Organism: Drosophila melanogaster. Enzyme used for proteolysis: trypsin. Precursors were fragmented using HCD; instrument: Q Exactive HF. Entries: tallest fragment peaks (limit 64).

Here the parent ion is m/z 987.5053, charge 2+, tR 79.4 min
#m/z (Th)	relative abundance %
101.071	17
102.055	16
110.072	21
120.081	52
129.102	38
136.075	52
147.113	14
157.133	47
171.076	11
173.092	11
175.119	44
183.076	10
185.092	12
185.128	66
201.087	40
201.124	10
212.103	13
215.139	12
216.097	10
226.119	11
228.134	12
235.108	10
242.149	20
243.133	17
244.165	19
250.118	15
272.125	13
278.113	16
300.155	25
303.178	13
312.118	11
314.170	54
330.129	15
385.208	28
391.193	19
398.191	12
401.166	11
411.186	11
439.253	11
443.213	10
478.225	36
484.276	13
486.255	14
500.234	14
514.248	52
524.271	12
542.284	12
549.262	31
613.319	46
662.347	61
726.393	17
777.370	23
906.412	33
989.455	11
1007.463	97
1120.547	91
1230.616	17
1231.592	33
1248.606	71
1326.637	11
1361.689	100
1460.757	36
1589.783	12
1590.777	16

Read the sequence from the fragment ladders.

Precursor neutral mass is 1972.996 Da (m/z 987.5053, charge state 2+).

Reading the y ions from the C-terminus, with water plus a proton (19.018) as the start:
y1 175.119: +156.101 = R
y3 391.193: +216.074 = a gap, perhaps C + L/I, or D + T, or E + S
y4 478.225: +87.032 = S
y5 549.262: +71.037 = A
y6 662.347: +113.085 = L/I
y7 777.370: +115.023 = D
y8 906.412: +129.042 = E
y9 1007.463: +101.051 = T
y10 1120.547: +113.084 = L/I
y11 1248.606: +128.059 = Q
y12 1361.689: +113.083 = L/I
y13 1460.757: +99.068 = V
Taking the last y ion from MH+ leaves 513.25 = residues left unassigned

Starting from a proton (1.007), the b series reads from the N-terminus:
b2 185.128: +184.121 = a gap, perhaps A + L/I
b3 314.170: +129.042 = E
b4 385.208: +71.038 = A
b5 514.248: +129.040 = E
b6 613.319: +99.071 = V

These singly charged ions give only part of the sequence: {184.121}EAEVLQLTEDLAS{216.074}R. Any L could be I.

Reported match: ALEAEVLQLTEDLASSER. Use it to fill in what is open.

Gap 184.121 -> AL (184.121)
Gap 216.074 -> SE (216.075)
Its calculated mass is 1972.995 Da, and the precursor gives 1972.996.

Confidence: firm
Fragment annotation: 101.07 -> immonium Q | 102.06 -> immonium E | 157.13 -> a2 | 173.09 -> int EA-CO | 175.12 -> y1 | 183.08 -> int EA-H2O | 185.13 -> b2 | 201.09 -> int EA | 215.14 -> int LT | 242.15 -> int LQ | 243.13 -> int LE | 300.16 -> int AEV | 312.12 -> int EAE-H2O | 314.17 -> b3 | 330.13 -> int EAE | 385.21 -> b4 | 391.19 -> y3 | 443.21 -> int LEAE | 478.23 -> y4 | 486.26 -> a5 | 514.25 -> b5 | 549.26 -> y5 | 613.32 -> b6 | 662.35 -> y6 | 777.37 -> y7 | 906.41 -> y8 | 989.46 -> y9-H2O | 1007.46 -> y9 | 1120.55 -> y10 | 1248.61 -> y11 | 1361.69 -> y12 | 1460.76 -> y13